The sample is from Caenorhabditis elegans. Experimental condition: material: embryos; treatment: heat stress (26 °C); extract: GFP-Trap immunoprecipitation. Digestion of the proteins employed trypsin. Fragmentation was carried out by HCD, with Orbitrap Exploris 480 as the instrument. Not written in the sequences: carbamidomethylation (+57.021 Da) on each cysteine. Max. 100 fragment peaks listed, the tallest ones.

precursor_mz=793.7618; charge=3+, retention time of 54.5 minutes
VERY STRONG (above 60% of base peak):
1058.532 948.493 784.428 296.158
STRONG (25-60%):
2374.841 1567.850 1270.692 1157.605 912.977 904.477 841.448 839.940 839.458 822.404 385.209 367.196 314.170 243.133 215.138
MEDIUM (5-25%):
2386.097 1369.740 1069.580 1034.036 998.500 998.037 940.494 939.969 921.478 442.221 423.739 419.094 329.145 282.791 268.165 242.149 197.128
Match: ELAAVAEQPTVLVHVFAANANSK
Confidence in the match: 0.99
Runners-up: -
Modifications: none | Theoretical neutral mass: 2378.2594 Da | Precursor mass error: +1.7 ppm | Matched intensity: 78% | Backbone bonds with an ion: 12 of 22 | Protein's organism: Caenorhabditis elegans | Measured neutral mass: 2378.264 Da
Fragment annotation:
mz,ion
215.138,a2
242.149,int AAV
243.133,b2
296.158,b3-H2O
314.170,b3
329.145,int AEQ
367.196,b4-H2O
385.209,b4
784.428,y15 2+
822.404,y8
839.458,y16-H2O 2+
839.940,y16-NH3 2+
904.477,y17-NH3 2+
912.977,y17 2+
921.478,y9
939.969,y18-NH3 2+
948.493,y18 2+
998.037,y19 2+
1058.532,y10
1157.605,y11
1270.692,y12
1369.740,y13
1567.850,y15